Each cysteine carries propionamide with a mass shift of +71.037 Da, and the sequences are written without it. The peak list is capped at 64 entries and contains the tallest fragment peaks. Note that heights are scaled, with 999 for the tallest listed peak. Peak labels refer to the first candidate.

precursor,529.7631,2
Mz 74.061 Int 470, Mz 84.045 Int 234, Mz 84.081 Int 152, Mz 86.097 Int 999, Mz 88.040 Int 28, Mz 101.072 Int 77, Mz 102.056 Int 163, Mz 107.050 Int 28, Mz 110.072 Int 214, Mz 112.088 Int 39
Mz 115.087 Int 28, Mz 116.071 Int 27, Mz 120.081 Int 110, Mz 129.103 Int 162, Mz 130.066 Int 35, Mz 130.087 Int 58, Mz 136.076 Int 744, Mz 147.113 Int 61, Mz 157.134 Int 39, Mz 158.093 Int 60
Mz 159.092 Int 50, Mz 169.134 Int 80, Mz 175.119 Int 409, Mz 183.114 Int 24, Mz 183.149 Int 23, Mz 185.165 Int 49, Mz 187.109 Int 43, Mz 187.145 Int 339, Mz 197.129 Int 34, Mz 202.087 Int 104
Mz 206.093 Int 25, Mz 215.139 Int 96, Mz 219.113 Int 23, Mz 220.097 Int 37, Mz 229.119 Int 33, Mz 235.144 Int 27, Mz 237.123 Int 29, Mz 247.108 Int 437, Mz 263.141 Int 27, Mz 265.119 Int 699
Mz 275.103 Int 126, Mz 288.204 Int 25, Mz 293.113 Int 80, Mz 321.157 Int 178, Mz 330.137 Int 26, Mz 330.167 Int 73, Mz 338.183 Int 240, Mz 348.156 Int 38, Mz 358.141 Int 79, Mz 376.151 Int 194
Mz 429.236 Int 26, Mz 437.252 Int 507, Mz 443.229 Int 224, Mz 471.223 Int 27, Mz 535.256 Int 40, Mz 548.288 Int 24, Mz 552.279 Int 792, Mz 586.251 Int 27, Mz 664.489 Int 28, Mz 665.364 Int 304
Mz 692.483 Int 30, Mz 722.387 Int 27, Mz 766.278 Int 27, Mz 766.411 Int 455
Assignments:
ion	m/z
imm. T	74.06
imm. E-H2O	84.05
imm. L/I	86.10
imm. D	88.04
a1+	102.06
imm. R-NH3	112.09
imm. Y	136.08
y1-NH3+	158.09
y1+	175.12
int. TL-CO	187.15
int. TL-H2O	197.13
int. TL	215.14
int. LD	229.12
int. VY-CO	235.14
int. VY	263.14
a2+	265.12
b2-H2O+	275.10
b2+	293.11
y2-NH3+	321.16
int. TLD	330.17
y2+	338.18
b3-H2O+	376.15
int. TLDV	429.24
y3+	437.25
y4-NH3+	535.26
y4+	552.28
y5+	665.36
y6+	766.41
Assignment: EYTLDVYR
Certainty: near certain
Modified residues: none
Calculated monoisotopic mass: 1057.5080 Da
Mass error: +3.4 ppm
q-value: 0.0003
Protein's organism: Homo sapiens
Order not fixed by the main ion series: E1-Y2

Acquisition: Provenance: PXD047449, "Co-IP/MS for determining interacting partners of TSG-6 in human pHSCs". This sample is of Homo sapiens origin. The sample: material: primary hepatic stellate cells; treatment: vehicle (PBS); time: 1 h; extract: anti-His tag co-immunoprecipitation. The protease used was trypsin. Instrument and fragmentation method: Orbitrap Fusion, HCD.